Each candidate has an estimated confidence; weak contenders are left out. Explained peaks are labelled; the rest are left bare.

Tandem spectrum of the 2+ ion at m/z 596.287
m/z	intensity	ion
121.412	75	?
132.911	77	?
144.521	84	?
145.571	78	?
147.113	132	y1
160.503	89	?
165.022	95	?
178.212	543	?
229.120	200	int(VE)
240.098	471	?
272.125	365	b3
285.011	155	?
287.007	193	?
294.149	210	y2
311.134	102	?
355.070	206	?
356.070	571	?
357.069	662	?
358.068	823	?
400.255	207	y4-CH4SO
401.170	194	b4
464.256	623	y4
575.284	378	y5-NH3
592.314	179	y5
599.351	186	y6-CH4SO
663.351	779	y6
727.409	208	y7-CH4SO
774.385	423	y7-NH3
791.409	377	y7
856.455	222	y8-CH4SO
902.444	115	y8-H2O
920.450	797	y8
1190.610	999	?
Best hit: GDVEQAQGLM[Oxidation]K
Confidence in the match: very high
Could also be: none
Modified residues: oxidation on M10; Elemental formula: C48H82N14O19S; Monoisotopic mass: 1190.5601 Da; Share of listed intensity explained: 52%; Observed mass: 1190.559 Da

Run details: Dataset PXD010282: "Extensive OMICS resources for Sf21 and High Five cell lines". Organisms in this study: Spodoptera frugiperda and Trichoplusia ni. Conditions of this sample: strain: High Five; material: cells; extract: tryptic peptides, high pH reversed-phase prefractionated; method: MaxQuant Andromeda peak list, HCD FTMS. Digestion: trypsin. Multiply charged fragments may be listed at their singly charged m/z, since the data were charge-deconvoluted.